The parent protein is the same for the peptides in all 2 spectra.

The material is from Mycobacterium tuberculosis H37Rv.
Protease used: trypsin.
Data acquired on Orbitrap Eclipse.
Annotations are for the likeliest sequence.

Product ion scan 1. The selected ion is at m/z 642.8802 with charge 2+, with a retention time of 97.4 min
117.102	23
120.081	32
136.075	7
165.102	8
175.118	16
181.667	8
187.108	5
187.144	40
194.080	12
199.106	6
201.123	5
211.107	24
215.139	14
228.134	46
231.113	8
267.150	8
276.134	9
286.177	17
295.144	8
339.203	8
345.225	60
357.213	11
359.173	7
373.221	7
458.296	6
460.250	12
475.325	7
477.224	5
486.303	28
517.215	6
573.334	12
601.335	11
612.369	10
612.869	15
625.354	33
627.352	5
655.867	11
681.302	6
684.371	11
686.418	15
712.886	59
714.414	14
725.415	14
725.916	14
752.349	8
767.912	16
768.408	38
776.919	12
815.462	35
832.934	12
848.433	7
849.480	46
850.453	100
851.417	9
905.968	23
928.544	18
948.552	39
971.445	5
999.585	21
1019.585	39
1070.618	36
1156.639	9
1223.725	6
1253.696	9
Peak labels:
175.12: y1
373.22: y3
486.30: y4
601.34: y5
714.41: y6
815.46: y7
928.54: y8
999.59: y9
1070.62: y10
215.14: b2
286.18: b3
357.21: b4
339.20: b4-H2O
187.14: a2
Candidate: TLAALTLDLPTR
Certainty: 0.99
Apparently also in the isolation window: VQFQGGGPHAVYLLDGLR, 3+, precursor 643.01. Ions: b2 228.13, y3 345.23, y4 460.25, y5 573.33, y6 686.42, y7 849.48, y8 948.55, y9 1019.59, y11 1253.70

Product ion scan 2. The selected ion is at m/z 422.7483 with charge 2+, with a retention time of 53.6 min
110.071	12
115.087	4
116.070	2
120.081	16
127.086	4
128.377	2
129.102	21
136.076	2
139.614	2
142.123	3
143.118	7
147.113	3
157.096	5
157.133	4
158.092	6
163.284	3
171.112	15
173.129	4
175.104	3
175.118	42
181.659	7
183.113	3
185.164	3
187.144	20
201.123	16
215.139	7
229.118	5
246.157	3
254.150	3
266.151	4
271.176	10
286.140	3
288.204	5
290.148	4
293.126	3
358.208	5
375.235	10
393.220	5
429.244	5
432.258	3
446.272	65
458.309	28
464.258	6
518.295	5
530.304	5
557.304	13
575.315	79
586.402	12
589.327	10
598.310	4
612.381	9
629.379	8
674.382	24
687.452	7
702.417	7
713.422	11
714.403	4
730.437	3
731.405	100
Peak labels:
175.12: y1
288.20: y2
375.24: y3
446.27: y4
575.32: y5
674.38: y6
731.41: y7
171.11: b2
158.09: y1-NH3
271.18: y2-NH3
358.21: y3-NH3
429.24: y4-NH3
143.12: a2
129.10: int GV-CO
157.10: int GV
173.13: int SL-CO
183.11: int SL-H2O
201.12: int SL
229.12: int VE
286.14: int GVE
Candidate: LGVEASLR
Certainty: 0.99

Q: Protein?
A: Serine/threonine-protein kinase PknG (pknG, P9WI73).

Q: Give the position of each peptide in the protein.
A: TLAALTLDLPTR (334-345), LGVEASLR (715-722).

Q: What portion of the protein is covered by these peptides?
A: The peptides cover 20 of the 750 residues, i.e. 3%.